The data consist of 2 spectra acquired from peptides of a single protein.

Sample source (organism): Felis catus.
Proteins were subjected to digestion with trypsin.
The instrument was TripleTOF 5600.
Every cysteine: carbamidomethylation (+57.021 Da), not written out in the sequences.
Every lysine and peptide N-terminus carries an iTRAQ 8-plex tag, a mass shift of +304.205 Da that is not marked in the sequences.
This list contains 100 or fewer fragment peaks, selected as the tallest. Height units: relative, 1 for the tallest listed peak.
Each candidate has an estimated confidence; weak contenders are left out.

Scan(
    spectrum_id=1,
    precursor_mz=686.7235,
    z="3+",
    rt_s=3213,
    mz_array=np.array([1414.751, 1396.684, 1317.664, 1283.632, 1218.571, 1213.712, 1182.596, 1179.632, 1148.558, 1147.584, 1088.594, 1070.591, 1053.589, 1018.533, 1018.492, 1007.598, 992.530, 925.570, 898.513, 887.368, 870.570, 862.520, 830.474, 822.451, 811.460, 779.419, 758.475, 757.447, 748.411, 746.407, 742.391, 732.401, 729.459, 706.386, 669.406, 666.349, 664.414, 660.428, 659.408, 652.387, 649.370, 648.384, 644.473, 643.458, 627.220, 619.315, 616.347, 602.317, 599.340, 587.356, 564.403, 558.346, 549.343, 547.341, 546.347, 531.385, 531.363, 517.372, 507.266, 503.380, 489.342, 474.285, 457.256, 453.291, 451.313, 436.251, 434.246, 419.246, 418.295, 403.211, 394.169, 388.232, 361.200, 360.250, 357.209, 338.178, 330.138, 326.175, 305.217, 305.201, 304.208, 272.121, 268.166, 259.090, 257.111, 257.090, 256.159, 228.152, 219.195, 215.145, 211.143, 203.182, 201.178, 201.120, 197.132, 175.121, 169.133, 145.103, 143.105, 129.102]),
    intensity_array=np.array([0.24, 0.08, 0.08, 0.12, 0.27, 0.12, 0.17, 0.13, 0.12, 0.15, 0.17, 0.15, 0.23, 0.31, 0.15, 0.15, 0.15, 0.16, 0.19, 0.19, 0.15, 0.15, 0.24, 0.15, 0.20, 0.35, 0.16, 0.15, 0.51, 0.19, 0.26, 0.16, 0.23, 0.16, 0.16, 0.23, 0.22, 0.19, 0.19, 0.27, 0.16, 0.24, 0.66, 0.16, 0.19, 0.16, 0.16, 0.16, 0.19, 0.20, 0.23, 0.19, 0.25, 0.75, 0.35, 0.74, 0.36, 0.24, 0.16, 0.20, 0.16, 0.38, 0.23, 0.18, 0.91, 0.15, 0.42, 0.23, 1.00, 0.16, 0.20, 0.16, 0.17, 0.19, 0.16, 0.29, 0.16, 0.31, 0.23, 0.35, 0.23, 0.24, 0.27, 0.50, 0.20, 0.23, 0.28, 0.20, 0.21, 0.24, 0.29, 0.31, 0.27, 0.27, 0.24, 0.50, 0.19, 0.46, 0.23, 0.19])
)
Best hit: LLIPVAEGMNEIWLR [high, 99%]
Identified fragments: 418.295 = b1 | 531.385 = b2 | 644.473 = b3 | 175.121 = y1 | 474.285 = y3 | 1018.533 = y8 | 1218.571 = y10 | 457.256 = y3-NH3 | 503.380 = a2 | 587.356 = y4 | 1317.664 = y11 | 1396.684 = y12-H2O

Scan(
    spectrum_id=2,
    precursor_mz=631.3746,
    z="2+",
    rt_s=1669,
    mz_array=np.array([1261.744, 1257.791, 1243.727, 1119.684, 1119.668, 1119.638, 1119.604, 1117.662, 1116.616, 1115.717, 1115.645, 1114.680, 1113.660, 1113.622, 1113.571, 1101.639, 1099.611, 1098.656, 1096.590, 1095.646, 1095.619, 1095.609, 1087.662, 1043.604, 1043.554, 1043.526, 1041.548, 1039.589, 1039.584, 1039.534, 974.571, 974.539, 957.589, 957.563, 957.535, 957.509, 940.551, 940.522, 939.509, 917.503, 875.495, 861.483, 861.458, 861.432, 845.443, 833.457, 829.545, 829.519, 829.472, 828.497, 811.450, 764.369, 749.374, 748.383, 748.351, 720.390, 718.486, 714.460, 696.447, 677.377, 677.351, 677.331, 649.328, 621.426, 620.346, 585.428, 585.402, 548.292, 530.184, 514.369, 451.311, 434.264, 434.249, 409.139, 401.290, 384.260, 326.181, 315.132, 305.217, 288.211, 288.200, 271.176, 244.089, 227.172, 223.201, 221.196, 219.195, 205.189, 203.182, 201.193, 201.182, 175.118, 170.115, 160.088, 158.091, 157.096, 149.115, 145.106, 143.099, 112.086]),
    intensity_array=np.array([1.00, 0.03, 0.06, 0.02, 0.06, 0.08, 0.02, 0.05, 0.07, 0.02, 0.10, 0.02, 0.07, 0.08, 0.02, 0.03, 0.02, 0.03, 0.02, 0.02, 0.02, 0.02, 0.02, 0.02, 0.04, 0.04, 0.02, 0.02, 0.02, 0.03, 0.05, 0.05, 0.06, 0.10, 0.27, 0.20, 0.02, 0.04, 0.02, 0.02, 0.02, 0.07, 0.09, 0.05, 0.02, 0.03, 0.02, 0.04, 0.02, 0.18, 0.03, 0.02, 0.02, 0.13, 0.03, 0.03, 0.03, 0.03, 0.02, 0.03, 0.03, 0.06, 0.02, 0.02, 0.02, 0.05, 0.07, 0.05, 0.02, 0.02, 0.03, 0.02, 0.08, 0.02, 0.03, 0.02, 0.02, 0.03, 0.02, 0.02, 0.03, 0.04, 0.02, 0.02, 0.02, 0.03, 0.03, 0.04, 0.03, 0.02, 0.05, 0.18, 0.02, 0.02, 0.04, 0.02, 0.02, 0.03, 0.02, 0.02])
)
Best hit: ENEALLLR [high, 99%]
Identified fragments: 1261.744 = parent | 957.509 = b6-NH3 | 175.118 = y1 | 828.497 = y7 | 748.383 = b4 | 861.458 = b5 | 434.249 = b1 | 585.402 = y5 | 677.331 = b3 | 974.539 = b6 | 548.292 = b2 | 158.091 = y1-NH3 | 271.176 = y2-NH3 | 288.200 = y2 | 401.290 = y3 | 714.460 = y6 | 811.450 = y7-NH3 | 833.457 = a5 | 514.369 = y4 | 384.260 = y3-NH3 | 696.447 = y6-H2O | 112.086 = Imm-R-NH3

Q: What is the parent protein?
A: PH domain-containing protein (FERMT2, A0ABI7WSG6).

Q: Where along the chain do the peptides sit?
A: ENEALLLR (277-284), LLIPVAEGMNEIWLR (454-468).

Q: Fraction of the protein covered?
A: 23 of its 706 residues (3%).